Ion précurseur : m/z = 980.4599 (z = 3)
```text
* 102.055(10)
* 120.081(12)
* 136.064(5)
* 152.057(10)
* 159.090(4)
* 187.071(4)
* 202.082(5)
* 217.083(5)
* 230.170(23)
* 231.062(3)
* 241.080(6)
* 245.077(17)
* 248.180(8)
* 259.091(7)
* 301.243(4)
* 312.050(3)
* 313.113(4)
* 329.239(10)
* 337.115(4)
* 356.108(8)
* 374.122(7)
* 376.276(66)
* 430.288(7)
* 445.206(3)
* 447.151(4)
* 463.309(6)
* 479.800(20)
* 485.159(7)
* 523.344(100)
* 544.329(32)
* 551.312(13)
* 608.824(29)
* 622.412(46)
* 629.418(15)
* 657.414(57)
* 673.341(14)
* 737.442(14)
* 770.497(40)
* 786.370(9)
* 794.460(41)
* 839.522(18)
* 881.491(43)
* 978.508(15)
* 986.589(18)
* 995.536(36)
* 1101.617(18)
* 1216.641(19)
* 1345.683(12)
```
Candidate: (+229.16)-VTNIIS(+79.97)FDDEEDEQNSGDVFK(+229.16)
Posterior probability: 0.99
Modifications: a TMT 6/10/11-plex tag on the N-terminus, phosphorylation on S6 and a TMT 6/10/11-plex tag on K21
Monoisotopic mass: 2938.3527 Da
Backbone bonds with an ion: 12 of 20
Protein: Sorting nexin-29 (SNX29, Q8TEQ0)
Position in protein: 263-283
What each peak is: 102.055 = Imm-E, 120.081 = Imm-F, 202.082 = internal NS, 217.083 = internal DE-CO, 230.170 = whole tag, 231.062 = internal DD, 241.080 = internal EE-H2O, 245.077 = internal DE, 259.091 = internal EE, 301.243 = a1, 329.239 = b1, 356.108 = internal DEE-H2O, 374.122 = internal DEE, 376.276 = y1, 430.288 = b2, 523.344 = y2, 544.329 = b3, 622.412 = y3, 629.418 = a4, 657.414 = b4, 737.442 = y4, 770.497 = b5, 794.460 = y5, 839.522 = b6-H3PO4, 881.491 = y6, 978.508 = y7-NH3, 986.589 = b7-H3PO4, 995.536 = y7, 1101.617 = b8-H3PO4, 1216.641 = b9-H3PO4, 1345.683 = b10-H3PO4

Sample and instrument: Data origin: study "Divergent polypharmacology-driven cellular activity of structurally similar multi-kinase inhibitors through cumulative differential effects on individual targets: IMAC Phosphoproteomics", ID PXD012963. The sample under study is from Homo sapiens. The proteins underwent trypsin digestion. Instrument | Q Exactive.